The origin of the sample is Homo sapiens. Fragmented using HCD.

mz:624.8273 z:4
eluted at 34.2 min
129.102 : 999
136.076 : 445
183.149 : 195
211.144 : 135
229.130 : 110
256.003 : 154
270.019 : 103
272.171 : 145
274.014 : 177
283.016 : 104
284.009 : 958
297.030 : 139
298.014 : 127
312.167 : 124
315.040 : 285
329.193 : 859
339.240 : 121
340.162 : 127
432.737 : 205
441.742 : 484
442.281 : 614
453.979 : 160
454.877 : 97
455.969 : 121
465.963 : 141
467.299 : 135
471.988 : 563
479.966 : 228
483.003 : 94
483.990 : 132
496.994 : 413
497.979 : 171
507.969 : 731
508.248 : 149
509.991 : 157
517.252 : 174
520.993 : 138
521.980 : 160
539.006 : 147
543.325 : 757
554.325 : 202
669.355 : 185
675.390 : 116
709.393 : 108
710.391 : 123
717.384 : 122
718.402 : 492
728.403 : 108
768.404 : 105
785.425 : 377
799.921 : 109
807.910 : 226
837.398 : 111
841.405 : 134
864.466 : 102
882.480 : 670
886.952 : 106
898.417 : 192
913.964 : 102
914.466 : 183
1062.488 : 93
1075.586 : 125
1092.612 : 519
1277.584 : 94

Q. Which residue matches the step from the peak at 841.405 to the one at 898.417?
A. A residue mass of 57.021, that of glycine (G), matches the observed gap of 57.012.

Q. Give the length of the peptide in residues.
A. Residue count: 25.

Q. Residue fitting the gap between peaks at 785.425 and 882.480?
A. The residue mass of proline (P) is 97.053, which matches the gap of 97.055.

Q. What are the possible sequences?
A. SDKPLQGDGYSGAKPIPGGQTIGPR 99%

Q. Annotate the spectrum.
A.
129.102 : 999 unassigned
136.076 : 445 imm Y
183.149 : 195 int(PL-CO)
211.144 : 135 int(PL)
229.130 : 110 unassigned
256.003 : 154 unassigned
270.019 : 103 unassigned
272.171 : 145 y2
274.014 : 177 unassigned
283.016 : 104 unassigned
284.009 : 958 unassigned
297.030 : 139 unassigned
298.014 : 127 unassigned
312.167 : 124 y3-NH3
315.040 : 285 unassigned
329.193 : 859 y3
339.240 : 121 int(KPL)
340.162 : 127 int(PGGQ)
432.737 : 205 y9-H2O++
441.742 : 484 y9++
442.281 : 614 y4
453.979 : 160 unassigned
454.877 : 97 unassigned
455.969 : 121 unassigned
465.963 : 141 unassigned
467.299 : 135 int(KPLQ)
471.988 : 563 unassigned
479.966 : 228 unassigned
483.003 : 94 unassigned
483.990 : 132 unassigned
496.994 : 413 unassigned
497.979 : 171 unassigned
507.969 : 731 unassigned
508.248 : 149 unassigned
509.991 : 157 unassigned
517.252 : 174 unassigned
520.993 : 138 unassigned
521.980 : 160 unassigned
539.006 : 147 unassigned
543.325 : 757 y5
554.325 : 202 unassigned
669.355 : 185 b6
675.390 : 116 unassigned
709.393 : 108 y15-H2O++
710.391 : 123 y7-H2O
717.384 : 122 unassigned
718.402 : 492 y15++
728.403 : 108 y7
768.404 : 105 y8-NH3
785.425 : 377 y8
799.921 : 109 unassigned
807.910 : 226 b16++
837.398 : 111 unassigned
841.405 : 134 b8
864.466 : 102 y9-H2O
882.480 : 670 y9
886.952 : 106 unassigned
898.417 : 192 b9
913.964 : 102 unassigned
914.466 : 183 y19++
1062.488 : 93 unassigned
1075.586 : 125 y11-NH3
1092.612 : 519 y11
1277.584 : 94 unassigned

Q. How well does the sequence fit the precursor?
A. m/z (calc) = 624.8265; error = +1.3 ppm.

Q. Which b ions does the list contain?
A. b6, b8, b9 and b16.